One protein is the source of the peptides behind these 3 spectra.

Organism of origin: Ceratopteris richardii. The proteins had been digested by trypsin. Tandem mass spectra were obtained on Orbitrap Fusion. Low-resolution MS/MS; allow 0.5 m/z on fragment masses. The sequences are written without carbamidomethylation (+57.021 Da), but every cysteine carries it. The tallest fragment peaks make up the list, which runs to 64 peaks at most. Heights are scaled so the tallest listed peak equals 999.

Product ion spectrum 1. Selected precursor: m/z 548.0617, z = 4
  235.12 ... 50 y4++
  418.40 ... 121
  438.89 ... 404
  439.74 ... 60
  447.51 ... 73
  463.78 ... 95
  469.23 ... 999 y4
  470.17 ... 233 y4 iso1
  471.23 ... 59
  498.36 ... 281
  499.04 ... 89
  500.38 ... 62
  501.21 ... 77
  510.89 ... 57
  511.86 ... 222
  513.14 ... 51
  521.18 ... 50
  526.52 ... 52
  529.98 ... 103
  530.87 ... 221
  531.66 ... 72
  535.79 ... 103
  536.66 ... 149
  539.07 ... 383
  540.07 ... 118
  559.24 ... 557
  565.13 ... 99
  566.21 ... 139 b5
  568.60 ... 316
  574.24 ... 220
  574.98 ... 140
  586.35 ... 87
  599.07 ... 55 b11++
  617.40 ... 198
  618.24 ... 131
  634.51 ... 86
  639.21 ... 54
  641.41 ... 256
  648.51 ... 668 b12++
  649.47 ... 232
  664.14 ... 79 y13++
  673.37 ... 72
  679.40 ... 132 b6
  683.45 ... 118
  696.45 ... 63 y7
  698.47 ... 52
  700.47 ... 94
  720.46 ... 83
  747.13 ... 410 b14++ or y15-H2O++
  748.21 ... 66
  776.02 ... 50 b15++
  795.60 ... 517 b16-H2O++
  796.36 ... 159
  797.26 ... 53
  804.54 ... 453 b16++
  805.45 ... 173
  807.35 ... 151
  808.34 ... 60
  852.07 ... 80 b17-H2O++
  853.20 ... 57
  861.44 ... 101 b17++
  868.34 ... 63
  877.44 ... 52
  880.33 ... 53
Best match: HLAPFLPSHPVVPTGGIPQPK, high, 99%

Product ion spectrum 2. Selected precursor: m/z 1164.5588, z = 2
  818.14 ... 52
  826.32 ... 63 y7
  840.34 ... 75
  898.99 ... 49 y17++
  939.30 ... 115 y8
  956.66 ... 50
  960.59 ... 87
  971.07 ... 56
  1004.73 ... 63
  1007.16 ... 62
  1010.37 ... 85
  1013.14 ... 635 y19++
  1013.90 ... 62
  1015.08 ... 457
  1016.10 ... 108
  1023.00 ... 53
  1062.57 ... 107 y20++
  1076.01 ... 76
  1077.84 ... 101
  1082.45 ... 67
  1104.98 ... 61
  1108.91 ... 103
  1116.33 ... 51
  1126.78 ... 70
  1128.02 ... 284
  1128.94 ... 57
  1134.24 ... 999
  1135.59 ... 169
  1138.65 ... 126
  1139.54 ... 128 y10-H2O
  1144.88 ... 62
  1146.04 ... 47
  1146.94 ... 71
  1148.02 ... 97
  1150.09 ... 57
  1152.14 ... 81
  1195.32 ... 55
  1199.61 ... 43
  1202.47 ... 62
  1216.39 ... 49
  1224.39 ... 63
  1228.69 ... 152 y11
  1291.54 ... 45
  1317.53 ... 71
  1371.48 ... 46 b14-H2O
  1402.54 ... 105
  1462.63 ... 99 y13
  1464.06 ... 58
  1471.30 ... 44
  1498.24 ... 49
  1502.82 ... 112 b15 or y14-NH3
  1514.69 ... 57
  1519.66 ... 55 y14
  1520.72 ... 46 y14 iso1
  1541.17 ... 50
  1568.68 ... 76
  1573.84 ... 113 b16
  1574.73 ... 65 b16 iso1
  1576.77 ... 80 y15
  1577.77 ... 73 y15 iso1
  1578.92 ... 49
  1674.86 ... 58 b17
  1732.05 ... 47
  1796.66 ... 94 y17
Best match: FGVPMGYGGPHAAFLATSQEYK, high, 99%

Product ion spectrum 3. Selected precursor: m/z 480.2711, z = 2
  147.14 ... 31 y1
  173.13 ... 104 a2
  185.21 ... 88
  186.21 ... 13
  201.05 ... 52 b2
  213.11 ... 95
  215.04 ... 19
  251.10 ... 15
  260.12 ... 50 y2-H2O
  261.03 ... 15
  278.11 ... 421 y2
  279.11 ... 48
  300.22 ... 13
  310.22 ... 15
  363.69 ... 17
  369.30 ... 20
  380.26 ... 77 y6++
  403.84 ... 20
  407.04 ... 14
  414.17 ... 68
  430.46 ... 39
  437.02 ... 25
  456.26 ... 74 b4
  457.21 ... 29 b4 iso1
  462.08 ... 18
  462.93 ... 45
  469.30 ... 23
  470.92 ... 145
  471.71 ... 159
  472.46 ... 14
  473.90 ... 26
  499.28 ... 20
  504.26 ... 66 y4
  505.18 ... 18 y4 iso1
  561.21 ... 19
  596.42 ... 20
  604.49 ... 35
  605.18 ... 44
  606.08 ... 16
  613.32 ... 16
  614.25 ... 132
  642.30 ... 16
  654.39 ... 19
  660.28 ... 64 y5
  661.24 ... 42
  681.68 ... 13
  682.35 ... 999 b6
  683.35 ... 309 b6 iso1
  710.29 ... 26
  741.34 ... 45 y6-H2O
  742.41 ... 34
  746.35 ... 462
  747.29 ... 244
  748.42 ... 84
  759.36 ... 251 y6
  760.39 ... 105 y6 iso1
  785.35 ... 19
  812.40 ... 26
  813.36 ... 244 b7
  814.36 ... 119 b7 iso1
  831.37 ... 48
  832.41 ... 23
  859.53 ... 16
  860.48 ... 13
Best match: SIVRPEMK, high, 99%

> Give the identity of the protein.
Glycine cleavage system P protein (KP509_33G048300, A0A8T2QQG9).

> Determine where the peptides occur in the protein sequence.
SIVRPEMK (107-114), FGVPMGYGGPHAAFLATSQEYK (333-354), HLAPFLPSHPVVPTGGIPQPK (788-808).

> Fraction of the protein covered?
The peptides include 51 of the 1032 residues of the protein (5%).